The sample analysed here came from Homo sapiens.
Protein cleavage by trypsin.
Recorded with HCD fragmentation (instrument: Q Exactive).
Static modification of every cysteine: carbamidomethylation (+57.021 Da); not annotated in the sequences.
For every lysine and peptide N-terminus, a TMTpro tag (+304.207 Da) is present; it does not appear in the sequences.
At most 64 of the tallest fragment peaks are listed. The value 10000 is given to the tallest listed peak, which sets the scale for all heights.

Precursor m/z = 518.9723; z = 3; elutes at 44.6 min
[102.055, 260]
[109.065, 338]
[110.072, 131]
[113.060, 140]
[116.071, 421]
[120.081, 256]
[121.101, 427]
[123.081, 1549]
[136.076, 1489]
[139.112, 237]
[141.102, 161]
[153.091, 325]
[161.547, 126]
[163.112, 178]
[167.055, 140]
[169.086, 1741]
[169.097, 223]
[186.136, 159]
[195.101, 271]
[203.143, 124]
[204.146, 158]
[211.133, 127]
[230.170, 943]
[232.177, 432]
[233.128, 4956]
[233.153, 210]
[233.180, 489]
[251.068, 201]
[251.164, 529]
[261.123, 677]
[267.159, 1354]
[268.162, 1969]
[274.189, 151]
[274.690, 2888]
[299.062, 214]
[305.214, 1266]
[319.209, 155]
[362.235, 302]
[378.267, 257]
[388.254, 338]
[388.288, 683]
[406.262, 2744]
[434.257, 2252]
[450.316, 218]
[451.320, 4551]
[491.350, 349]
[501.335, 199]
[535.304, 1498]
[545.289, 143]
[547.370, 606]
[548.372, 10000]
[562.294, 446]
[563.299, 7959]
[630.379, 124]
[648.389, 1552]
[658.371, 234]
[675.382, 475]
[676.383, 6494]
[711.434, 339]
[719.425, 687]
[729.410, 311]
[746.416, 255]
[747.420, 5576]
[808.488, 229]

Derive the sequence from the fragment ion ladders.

The precursor ion (m/z 518.9723, charge 3+) has a neutral mass of 1553.895 Da.

Start at 19.018 (water plus a proton) and follow the y series from the C-terminus:
y1 451.320: +432.302 = K(+304.21)
y2 548.372: +97.052 = P
y3 711.434: +163.062 = Y
y4 808.488: +97.054 = P
Beyond the last y ion, up to the whole peptide (MH+): 746.41 = an unassigned stretch

Starting from a proton (1.007), the b series reads from the N-terminus:
b1 434.257: +433.250 = E with the terminal +304.21
b2 563.299: +129.042 = E
b3 676.383: +113.084 = L/I
b4 747.420: +71.037 = A

Peptide matched to the spectrum: EELAPYPK, computed mass 1553.895 Da. The masses do not tell L from I, so that choice is not read from the ladders.

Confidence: firm, 99%
Peak identities:
| m/z | ion |
|---|---|
| 548.372 | y2 |
| 563.299 | b2 |
| 676.383 | b3 |
| 747.420 | b4 |
| 233.128 | int(PY-CO) |
| 451.320 | y1 |
| 274.690 | y2++ |
| 406.262 | a1 |
| 434.257 | b1 |
| 648.389 | a3 |
| 535.304 | a2 |
| 136.076 | immonium Y |
| 305.214 | cleaved tag |
| 719.425 | a4 |
| 261.123 | int(PY) |
| 711.434 | y3 |
| 729.410 | b4-H2O |
| 102.055 | immonium E |
| 658.371 | b3-H2O |
| 808.488 | y4 |
| 169.097 | int(AP) |
| 141.102 | int(AP-CO) |
| 545.289 | b2-H2O |